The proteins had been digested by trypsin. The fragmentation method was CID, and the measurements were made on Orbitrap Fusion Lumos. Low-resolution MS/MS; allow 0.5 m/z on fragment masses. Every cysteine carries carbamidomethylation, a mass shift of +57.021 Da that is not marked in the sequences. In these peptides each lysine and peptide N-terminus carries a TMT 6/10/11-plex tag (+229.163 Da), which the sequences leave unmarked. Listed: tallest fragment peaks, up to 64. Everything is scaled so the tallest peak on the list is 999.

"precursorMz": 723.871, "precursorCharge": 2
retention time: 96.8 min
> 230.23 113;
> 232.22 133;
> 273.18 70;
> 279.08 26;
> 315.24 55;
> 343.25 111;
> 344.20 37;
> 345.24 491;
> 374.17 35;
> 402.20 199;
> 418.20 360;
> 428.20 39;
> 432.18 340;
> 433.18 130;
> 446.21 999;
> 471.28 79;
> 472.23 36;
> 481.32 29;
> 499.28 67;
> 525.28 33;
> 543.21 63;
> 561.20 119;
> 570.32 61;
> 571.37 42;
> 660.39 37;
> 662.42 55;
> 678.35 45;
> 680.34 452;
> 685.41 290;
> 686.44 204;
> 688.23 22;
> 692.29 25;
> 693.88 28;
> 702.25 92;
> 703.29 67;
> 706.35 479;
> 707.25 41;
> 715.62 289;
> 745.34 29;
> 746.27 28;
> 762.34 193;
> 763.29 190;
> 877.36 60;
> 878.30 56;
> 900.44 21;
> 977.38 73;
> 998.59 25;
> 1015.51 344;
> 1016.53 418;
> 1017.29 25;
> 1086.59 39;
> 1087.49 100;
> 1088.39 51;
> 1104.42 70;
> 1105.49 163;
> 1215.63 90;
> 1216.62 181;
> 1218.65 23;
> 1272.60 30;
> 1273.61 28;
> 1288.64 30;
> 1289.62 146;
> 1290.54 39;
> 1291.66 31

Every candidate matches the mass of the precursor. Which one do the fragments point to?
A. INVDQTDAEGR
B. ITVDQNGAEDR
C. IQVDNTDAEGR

Best fit: C

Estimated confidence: 99%
Identified fragments:
  1015.51 b7
  432.18 y4
  685.41 b4
  715.62 precursor-NH3²⁺
  762.34 y7
  232.22 y2
  433.18 y4+i
  343.25 b1
  1087.49 y10-NH3
  1215.63 b9
  471.28 b2
  1104.42 y10
  570.32 b3
  877.36 y8
  315.24 a1
  1088.39 y10-NH3+i
  1086.59 b8
  1272.60 b10
  745.34 y7-NH3
  1273.61 b10+i
  998.59 b7-NH3
  900.44 b6